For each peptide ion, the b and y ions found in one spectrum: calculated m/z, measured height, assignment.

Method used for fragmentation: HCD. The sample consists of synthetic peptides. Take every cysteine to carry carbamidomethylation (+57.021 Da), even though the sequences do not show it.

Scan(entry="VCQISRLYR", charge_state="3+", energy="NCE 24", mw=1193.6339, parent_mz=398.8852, msms=[(175.119, 0.02, "y1"), (260.106, 0.04, "b2"), (347.703, 0.02, "y5++"), (404.245, 0.06, "y6++"), (468.275, 0.47, "y7++"), (548.290, 1.00, "y8++")])

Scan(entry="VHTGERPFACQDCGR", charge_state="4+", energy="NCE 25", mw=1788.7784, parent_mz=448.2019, msms=[(175.119, 0.15, "y1"), (196.589, 0.03, "y3++"), (232.140, 0.32, "y2"), (237.135, 0.43, "b2"), (338.182, 0.09, "b3"), (340.677, 0.04, "b6++"), (392.171, 0.72, "y3"), (462.738, 0.43, "b8++"), (498.257, 1.00, "b9++"), (507.198, 0.66, "y4"), (578.272, 0.43, "b10++"), (635.257, 0.13, "y5"), (699.815, 0.05, "b12++")])

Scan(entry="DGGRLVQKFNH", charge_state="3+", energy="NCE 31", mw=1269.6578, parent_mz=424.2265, msms=[(156.077, 1.00, "y1"), (173.056, 0.13, "b2"), (193.593, 0.05, "b4++"), (209.098, 0.02, "y3++"), (250.135, 0.07, "b5++"), (270.120, 0.37, "y2"), (273.145, 0.08, "y4++"), (299.669, 0.07, "b6++"), (337.174, 0.02, "y5++"), (363.698, 0.03, "b7++"), (386.178, 0.23, "b4"), (386.709, 0.02, "y6++"), (417.188, 0.58, "y3"), (443.251, 0.02, "y7++"), (499.262, 0.55, "b5"), (501.280, 0.11, "b9++"), (521.301, 0.02, "y8++"), (545.283, 0.43, "y4"), (549.812, 0.21, "y9++"), (558.301, 0.06, "b10++"), (578.323, 0.26, "y10++"), (598.331, 0.62, "b6"), (673.342, 0.09, "y5"), (726.389, 0.25, "b7"), (854.484, 0.02, "b8")])

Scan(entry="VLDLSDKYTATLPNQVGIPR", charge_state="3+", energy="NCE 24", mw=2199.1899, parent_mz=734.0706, msms=[(213.160, 0.07, "b2"), (272.172, 0.15, "y2"), (328.187, 0.07, "b3"), (385.256, 0.03, "y3"), (440.754, 0.70, "y8++"), (442.277, 0.18, "y4"), (497.296, 0.08, "y9++"), (541.346, 0.10, "y5"), (553.790, 0.02, "b10++"), (604.314, 0.07, "b11++"), (643.330, 0.02, "b6"), (660.856, 0.01, "b12++"), (669.404, 0.05, "y6"), (771.425, 0.01, "b7"), (783.447, 0.06, "y7"), (830.433, 0.03, "b15++"), (879.967, 0.02, "b16++"), (880.500, 1.00, "y8"), (908.478, 0.01, "b17++"), (934.488, 0.02, "b8"), (937.013, 0.01, "y17++"), (993.584, 0.03, "y9"), (994.526, 0.10, "y18++"), (1035.536, 0.03, "b9"), (1051.068, 0.01, "y19++"), (1094.632, 0.02, "y10"), (1106.573, 0.05, "b10"), (1207.620, 0.13, "b11"), (1320.705, 0.16, "b12")])

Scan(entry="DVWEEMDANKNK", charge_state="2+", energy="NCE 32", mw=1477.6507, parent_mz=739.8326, msms=[(147.113, 0.67, "y1"), (215.103, 0.40, "b2"), (261.156, 0.35, "y2"), (389.251, 0.17, "y3"), (401.182, 0.43, "b3"), (503.294, 0.27, "y4"), (530.225, 0.24, "b4"), (539.745, 0.09, "y9++"), (574.331, 0.52, "y5"), (632.785, 0.92, "y10++"), (659.267, 0.17, "b5"), (689.358, 0.48, "y6"), (820.398, 0.52, "y7"), (949.441, 1.00, "y8"), (1078.483, 0.84, "y9"), (1264.563, 0.47, "y10")])

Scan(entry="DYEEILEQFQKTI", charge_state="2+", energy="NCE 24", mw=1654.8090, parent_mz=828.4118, msms=[(132.102, 0.05, "y1"), (233.150, 0.62, "y2"), (279.098, 0.36, "b2"), (361.245, 0.64, "y3"), (408.140, 0.40, "b3"), (489.303, 0.16, "y4"), (537.183, 1.00, "b4"), (636.372, 0.22, "y5"), (650.267, 0.86, "b5"), (689.367, 0.04, "y11++"), (712.341, 0.18, "b11++"), (762.864, 0.24, "b12++"), (763.351, 0.68, "b6"), (764.430, 0.18, "y6"), (892.393, 0.38, "b7"), (893.473, 0.40, "y7"), (1006.557, 0.55, "y8"), (1020.452, 0.25, "b8"), (1119.641, 0.19, "y9"), (1167.520, 0.28, "b9"), (1248.683, 0.12, "y10"), (1295.579, 0.14, "b10"), (1377.726, 0.04, "y11"), (1423.674, 0.02, "b11"), (1524.722, 0.01, "b12")])

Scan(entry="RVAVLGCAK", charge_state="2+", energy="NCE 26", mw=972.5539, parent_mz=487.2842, msms=[(147.113, 0.59, "y1"), (218.150, 0.39, "y2"), (256.177, 0.02, "b2"), (270.187, 0.04, "b5++"), (298.698, 0.10, "b6++"), (327.214, 0.03, "b3"), (378.181, 0.12, "y3"), (378.713, 0.08, "b7++"), (414.231, 0.03, "b8++"), (426.282, 0.26, "b4"), (435.202, 0.28, "y4"), (539.366, 0.37, "b5"), (548.286, 0.17, "y5"), (596.388, 0.37, "b6"), (647.354, 0.08, "y6"), (718.392, 0.14, "y7"), (756.419, 0.74, "b7"), (817.460, 0.17, "y8"), (827.456, 1.00, "b8")])

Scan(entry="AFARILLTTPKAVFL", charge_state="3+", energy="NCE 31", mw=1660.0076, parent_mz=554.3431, msms=[(132.102, 1.00, "y1"), (219.113, 0.10, "b2"), (279.170, 0.46, "y2"), (280.171, 0.08, "b5++"), (336.713, 0.07, "b6++"), (337.715, 0.13, "y6++"), (378.239, 0.03, "y3"), (393.255, 0.03, "b7++"), (495.305, 0.03, "y9++"), (559.335, 0.16, "b5"), (577.371, 0.03, "y5"), (642.395, 0.66, "b12++"), (672.419, 0.62, "b6"), (674.424, 0.68, "y6"), (691.930, 0.55, "b13++"), (721.958, 0.09, "y13++"), (765.464, 0.12, "b14++"), (775.471, 0.13, "y7"), (785.503, 0.62, "b7"), (876.519, 0.10, "y8"), (886.551, 0.29, "b8"), (987.599, 0.63, "b9"), (989.603, 0.12, "y9"), (1102.687, 0.12, "y10")])

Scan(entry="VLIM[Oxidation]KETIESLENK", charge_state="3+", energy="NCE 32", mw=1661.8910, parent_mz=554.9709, msms=[(147.113, 0.26, "y1"), (213.160, 0.78, "b2"), (261.156, 0.65, "y2"), (326.244, 0.04, "b3"), (390.198, 0.24, "y3"), (473.279, 0.06, "b4"), (503.282, 0.15, "y4"), (590.314, 0.88, "y5"), (595.817, 0.32, "y10++"), (669.334, 0.64, "y11++"), (719.357, 1.00, "y6"), (725.877, 0.70, "y12++"), (782.419, 0.29, "y13++"), (831.464, 0.21, "b7"), (832.441, 0.38, "y7"), (933.489, 0.44, "y8"), (1062.531, 0.48, "y9"), (1190.626, 0.44, "y10")])

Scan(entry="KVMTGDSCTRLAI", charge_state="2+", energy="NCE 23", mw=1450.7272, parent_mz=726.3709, msms=[(132.102, 0.02, "y1"), (228.171, 0.24, "b2"), (359.211, 0.22, "b3"), (460.259, 0.10, "b4"), (517.280, 0.04, "b5"), (568.763, 0.13, "b10++"), (573.372, 0.03, "y5"), (612.789, 0.08, "y11++"), (625.305, 0.31, "b11++"), (632.307, 0.28, "b6"), (660.824, 1.00, "b12++"), (662.323, 0.08, "y12++"), (733.403, 0.05, "y6"), (820.435, 0.46, "y7"), (935.461, 0.11, "y8"), (980.418, 0.03, "b9"), (992.483, 0.34, "y9"), (1093.531, 0.46, "y10"), (1224.571, 0.68, "y11"), (1323.640, 0.22, "y12")])

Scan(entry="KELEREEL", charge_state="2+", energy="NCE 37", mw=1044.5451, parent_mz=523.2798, msms=[(132.102, 0.04, "y1"), (258.145, 0.03, "b2"), (371.229, 0.02, "b3"), (457.733, 0.05, "b7++"), (500.271, 0.03, "b4"), (546.288, 0.10, "y4"), (675.331, 0.28, "y5"), (785.415, 0.02, "b6"), (788.415, 0.80, "y6"), (914.458, 0.02, "b7"), (917.457, 1.00, "y7")])

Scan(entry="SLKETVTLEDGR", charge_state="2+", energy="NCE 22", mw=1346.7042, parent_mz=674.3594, msms=[(201.123, 0.04, "b2"), (232.140, 0.32, "y2"), (329.218, 0.12, "b3"), (347.167, 0.08, "y3"), (458.261, 0.28, "b4"), (476.210, 0.08, "y4"), (559.309, 0.12, "b5"), (574.301, 1.00, "y10++"), (589.294, 0.12, "y5"), (630.843, 0.04, "y11++"), (658.377, 0.20, "b6"), (690.342, 0.44, "y6"), (759.425, 0.04, "b7"), (789.410, 0.20, "y7"), (872.509, 0.08, "b8"), (890.458, 0.40, "y8"), (1019.500, 0.52, "y9"), (1116.578, 0.16, "b10"), (1147.595, 0.08, "y10")])

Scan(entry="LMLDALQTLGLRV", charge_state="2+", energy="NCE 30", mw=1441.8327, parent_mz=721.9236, msms=[(118.086, 0.06, "y1"), (245.132, 0.94, "b2"), (274.187, 0.24, "y2"), (358.216, 0.13, "b3"), (387.271, 0.09, "y3"), (444.293, 0.52, "y4"), (473.243, 0.11, "b4"), (544.280, 0.22, "b5"), (557.377, 0.24, "y5"), (657.364, 0.08, "b6"), (658.425, 0.56, "y6"), (785.423, 0.06, "b7"), (786.483, 1.00, "y7"), (886.470, 0.05, "b8"), (899.567, 0.56, "y8"), (970.604, 0.47, "y9"), (1085.631, 0.82, "y10"), (1198.715, 0.93, "y11"), (1329.756, 0.07, "y12")])